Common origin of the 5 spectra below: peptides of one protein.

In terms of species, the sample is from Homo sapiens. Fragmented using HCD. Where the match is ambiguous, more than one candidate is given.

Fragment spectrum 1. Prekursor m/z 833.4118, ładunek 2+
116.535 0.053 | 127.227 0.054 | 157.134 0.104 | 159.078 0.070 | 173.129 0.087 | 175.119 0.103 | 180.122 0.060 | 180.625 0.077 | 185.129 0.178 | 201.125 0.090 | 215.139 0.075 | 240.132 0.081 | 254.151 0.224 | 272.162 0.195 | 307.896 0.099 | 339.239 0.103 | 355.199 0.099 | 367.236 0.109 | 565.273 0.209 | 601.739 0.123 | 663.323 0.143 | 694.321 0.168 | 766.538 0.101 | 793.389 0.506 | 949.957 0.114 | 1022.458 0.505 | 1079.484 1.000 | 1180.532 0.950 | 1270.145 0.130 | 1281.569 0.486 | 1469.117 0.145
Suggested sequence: LASLTTGGGDVENFER (secure, 99%)
Ions assigned:
y1 175.119
y4 565.273
y5 694.321
y6 793.389
y9 1022.458
y10 1079.484
y11 1180.532
y12 1281.569
b2 185.129
b3 272.162
b3-H2O 254.151
b4-H2O 367.236
a2 157.134
internal AS 159.078
internal SL-CO 173.129
internal SL 201.125
internal LT 215.139

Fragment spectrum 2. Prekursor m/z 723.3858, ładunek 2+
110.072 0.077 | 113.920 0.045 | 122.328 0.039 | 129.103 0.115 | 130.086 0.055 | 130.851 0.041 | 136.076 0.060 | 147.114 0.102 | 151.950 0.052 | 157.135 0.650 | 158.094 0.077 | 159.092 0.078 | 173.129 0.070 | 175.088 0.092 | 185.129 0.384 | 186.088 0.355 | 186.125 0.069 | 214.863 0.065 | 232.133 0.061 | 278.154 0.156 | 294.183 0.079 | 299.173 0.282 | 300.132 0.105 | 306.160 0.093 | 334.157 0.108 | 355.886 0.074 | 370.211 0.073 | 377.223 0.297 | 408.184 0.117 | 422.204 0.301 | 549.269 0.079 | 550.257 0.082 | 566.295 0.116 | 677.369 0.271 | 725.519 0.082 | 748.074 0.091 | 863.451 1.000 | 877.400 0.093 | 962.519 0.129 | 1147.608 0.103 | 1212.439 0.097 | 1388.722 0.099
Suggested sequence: ALNANVWSNVVMK (secure, 99%)
Ions assigned:
y1 147.114
y2 278.154
y3 377.223
y6 677.369
y7 863.451
y8 962.519
y10 1147.608
b2 185.129
b3 299.173
b4 370.211
y1-H2O 129.103
y1-NH3 130.086
b6-NH3 566.295
a2 157.135
internal NA-CO 158.094
internal NA 186.088
internal NAN 300.132
immonium W 159.092

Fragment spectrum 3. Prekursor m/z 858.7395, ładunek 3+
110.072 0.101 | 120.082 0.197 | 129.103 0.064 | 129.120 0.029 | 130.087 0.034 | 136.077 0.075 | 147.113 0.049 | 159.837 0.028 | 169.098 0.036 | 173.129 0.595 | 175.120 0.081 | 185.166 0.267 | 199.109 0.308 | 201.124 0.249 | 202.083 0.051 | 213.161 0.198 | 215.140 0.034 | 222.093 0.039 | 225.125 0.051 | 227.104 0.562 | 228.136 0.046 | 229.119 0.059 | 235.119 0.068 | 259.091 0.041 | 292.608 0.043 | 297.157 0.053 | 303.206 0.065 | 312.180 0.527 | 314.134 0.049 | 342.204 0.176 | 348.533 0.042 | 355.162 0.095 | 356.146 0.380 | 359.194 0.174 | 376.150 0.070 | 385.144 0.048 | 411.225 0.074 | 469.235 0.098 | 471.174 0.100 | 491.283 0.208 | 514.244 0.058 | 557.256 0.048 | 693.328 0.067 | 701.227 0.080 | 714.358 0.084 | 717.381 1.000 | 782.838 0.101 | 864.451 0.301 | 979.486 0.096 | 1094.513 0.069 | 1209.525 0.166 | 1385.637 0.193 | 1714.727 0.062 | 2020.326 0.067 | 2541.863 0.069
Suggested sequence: LVELSPEELPEEDDDFPESTGVK (secure, 99%)
Ions assigned:
y1 147.113
y3 303.206
y5 491.283
y7 717.381
y7++ 359.194
y8 864.451
y9 979.486
y10 1094.513
y11 1209.525
y14++ 782.838
b2 213.161
b3 342.204
y1-H2O 129.103
y1-NH3 130.087
a2 185.166
internal SPE 314.134
internal PEE 356.146
internal PEEL 469.235
internal PEED 471.174
internal PEEDDD 701.227
immonium F 120.082

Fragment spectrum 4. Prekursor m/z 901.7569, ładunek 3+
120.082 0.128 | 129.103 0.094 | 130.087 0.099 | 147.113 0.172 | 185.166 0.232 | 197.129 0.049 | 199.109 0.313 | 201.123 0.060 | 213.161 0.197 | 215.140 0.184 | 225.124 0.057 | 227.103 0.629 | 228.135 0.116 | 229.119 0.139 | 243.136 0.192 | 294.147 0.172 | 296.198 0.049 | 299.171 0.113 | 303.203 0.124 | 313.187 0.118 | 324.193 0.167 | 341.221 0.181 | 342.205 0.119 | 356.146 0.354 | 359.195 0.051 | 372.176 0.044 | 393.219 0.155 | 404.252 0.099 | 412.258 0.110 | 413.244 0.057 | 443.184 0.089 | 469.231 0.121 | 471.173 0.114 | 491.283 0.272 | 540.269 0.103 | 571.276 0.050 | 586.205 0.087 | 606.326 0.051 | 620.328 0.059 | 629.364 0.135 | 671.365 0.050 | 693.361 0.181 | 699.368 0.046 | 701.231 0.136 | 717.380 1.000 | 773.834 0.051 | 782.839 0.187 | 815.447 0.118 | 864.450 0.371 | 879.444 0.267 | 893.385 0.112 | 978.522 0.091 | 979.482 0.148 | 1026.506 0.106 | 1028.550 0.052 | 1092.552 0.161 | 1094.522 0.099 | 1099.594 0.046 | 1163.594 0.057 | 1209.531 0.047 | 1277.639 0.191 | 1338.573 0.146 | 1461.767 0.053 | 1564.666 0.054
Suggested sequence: ELVELSPEELPEEDDDFPESTGVK (secure, 98%)
Ions assigned:
y1 147.113
y3 303.203
y4 404.252
y5 491.283
y6 620.328
y7 717.380
y7++ 359.195
y8 864.450
y9 979.482
y11 1209.531
y12 1338.573
y14 1564.666
y14++ 782.839
b2 243.136
b3 342.205
b6 671.365
b9 1026.506
y1-H2O 129.103
y1-NH3 130.087
y7-H2O 699.368
y14-H2O++ 773.834
b2-H2O 225.124
b3-H2O 324.193
b8-H2O 879.444
a2 215.140
internal PE-CO 199.109
internal LS 201.123
internal PE 227.103
internal VE 229.119
internal PEE 356.146
internal EEL 372.176
internal PEEL 469.231
internal PEED 471.173
internal PESTGV 571.276
internal PEEDD 586.205
internal PEEDDD 701.231
immonium F 120.082
Probably mixed in: IVQALNANVWSNVVM(ox)K (2+), giving b2 213.161, y2 294.147, b3 341.221, y3 393.219, b4 412.258, y5 606.326, y6 693.361, y9 1092.552, y10 1163.594, y11 1277.639, y13 1461.767

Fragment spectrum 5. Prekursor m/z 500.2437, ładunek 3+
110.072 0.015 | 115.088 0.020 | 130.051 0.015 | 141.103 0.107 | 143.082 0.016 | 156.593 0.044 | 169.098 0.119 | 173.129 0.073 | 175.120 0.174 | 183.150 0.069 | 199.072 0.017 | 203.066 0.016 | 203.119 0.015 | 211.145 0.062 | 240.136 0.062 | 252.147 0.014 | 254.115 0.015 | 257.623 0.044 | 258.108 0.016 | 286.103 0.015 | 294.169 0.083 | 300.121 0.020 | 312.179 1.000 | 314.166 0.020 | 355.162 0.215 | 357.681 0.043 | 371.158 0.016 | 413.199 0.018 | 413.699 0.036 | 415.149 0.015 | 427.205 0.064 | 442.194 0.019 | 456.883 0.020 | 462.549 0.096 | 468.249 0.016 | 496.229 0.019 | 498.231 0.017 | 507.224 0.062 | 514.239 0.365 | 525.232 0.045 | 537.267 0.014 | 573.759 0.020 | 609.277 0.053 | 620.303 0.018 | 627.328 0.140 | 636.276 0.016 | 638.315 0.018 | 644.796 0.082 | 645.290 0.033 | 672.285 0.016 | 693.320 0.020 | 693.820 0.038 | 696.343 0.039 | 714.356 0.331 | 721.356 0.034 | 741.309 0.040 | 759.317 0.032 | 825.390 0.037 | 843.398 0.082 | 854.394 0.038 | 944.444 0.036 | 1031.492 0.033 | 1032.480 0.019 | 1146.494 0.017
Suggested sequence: LPAADSTESLSDHR (secure, 99%)
Ions assigned:
y1 175.120
y2 312.179
y2++ 156.593
y3 427.205
y4 514.239
y4++ 257.623
y5 627.328
y5++ 314.166
y6 714.356
y6++ 357.681
y7 843.398
y8 944.444
y9 1031.492
y10 1146.494
y10++ 573.759
y11++ 609.277
y12++ 644.796
y13++ 693.320
y13+++ 462.549
b2 211.145
b5 468.249
y2-H2O 294.169
y4-H2O 496.229
y6-H2O 696.343
y7-H2O 825.390
y7-H2O++ 413.199
y12-NH3++ 636.276
b6-H2O 537.267
b7-H2O 638.315
b9-H2O 854.394
a2 183.150
internal AA-CO 115.088
internal PA-CO 141.103
internal AA 143.082
internal PA 169.098
internal DS 203.066
internal PAA 240.136
internal AAD 258.108
internal PAAD 355.162
internal PAADS 442.194
immonium H 110.072

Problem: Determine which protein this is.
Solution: Alpha- and gamma-adaptin-binding protein p34 (AAGAB, Q6PD74).

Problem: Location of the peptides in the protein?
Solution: ELVELSPEELPEEDDDFPESTGVK (137-160), LVELSPEELPEEDDDFPESTGVK (138-160), ALNANVWSNVVMK (165-177), LPAADSTESLSDHR (210-223), LASLTTGGGDVENFER (249-264).

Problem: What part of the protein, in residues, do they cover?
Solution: covered=67; length=315 residues; coverage=21%